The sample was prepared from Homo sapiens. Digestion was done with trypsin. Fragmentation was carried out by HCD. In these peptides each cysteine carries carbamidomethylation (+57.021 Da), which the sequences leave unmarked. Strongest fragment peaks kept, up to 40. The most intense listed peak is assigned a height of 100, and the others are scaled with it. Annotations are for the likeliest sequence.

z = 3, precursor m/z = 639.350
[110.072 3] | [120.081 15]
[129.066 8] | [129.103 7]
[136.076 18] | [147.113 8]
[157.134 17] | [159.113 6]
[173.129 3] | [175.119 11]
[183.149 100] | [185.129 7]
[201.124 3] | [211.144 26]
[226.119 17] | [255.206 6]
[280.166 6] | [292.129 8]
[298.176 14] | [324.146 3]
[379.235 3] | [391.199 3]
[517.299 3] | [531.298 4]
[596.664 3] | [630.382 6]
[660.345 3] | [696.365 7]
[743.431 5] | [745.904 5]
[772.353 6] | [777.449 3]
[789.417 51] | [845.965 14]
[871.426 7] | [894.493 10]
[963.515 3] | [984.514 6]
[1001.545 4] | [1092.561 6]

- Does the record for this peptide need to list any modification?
  No, none to report.

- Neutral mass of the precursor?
  1915.028 Da. Working: subtract the proton mass 1.00728 from the m/z, then multiply by 3.

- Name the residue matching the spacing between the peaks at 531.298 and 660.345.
  The residue mass of glutamate (E) is 129.043, which matches the gap of 129.047.

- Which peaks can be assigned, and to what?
  129.066: b2, 136.076: Imm-Y, 175.119: y1, 226.119: b3, 280.166: internal-PIS-H2O, 298.176: internal-PIS, 391.199: internal-VYQ, 531.298: y4, 596.664: y15 3+, 660.345: y5, 696.365: y11 2+, 745.904: y12 2+, 772.353: y6-NH3, 789.417: y13 2+, 845.965: y14 2+, 871.426: y7-NH3, 894.493: y15 2+, 984.514: y8-NH3, 1001.545: y8

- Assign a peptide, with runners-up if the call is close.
  1. GAPISVYQVIVEEERAR [90%]